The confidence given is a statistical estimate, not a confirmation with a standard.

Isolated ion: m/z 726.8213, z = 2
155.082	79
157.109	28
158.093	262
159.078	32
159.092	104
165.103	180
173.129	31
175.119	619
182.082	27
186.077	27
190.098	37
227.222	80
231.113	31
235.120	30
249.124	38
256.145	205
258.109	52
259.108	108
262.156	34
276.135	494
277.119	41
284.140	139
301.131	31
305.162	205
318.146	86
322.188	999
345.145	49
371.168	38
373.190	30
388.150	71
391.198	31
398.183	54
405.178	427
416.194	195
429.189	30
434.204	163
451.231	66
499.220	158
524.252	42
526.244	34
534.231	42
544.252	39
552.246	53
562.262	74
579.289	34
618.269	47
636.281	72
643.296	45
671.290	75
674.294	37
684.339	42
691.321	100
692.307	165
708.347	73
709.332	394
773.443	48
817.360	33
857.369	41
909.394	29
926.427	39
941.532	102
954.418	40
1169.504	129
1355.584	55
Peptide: PWNQQYHPGYY (confidence 0.95)
Error: +1.5 ppm
Matched intensity: 16%
Bonds covered: 8 of 10
Protein: Heterogeneous nuclear ribonucleoprotein U (hnrnpub, Q5RHQ7)
Location: 786-796
Organism: Danio rerio
Assigned peaks:
a2+: 256.145
y4+: 499.220
b2+: 284.140
y9+: 1169.504
imm(W): 159.092
y5+: 636.281
y10+: 1355.584
b3+: 398.183
y2+: 345.145
b7+: 954.418
a7+: 926.427
b4+: 526.244
b6+: 817.360
y1+: 182.082

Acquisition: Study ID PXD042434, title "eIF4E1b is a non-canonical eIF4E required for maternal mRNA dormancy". The sample derives from Danio rerio. Proteolysis: trypsin. Fragmentation was done with HCD.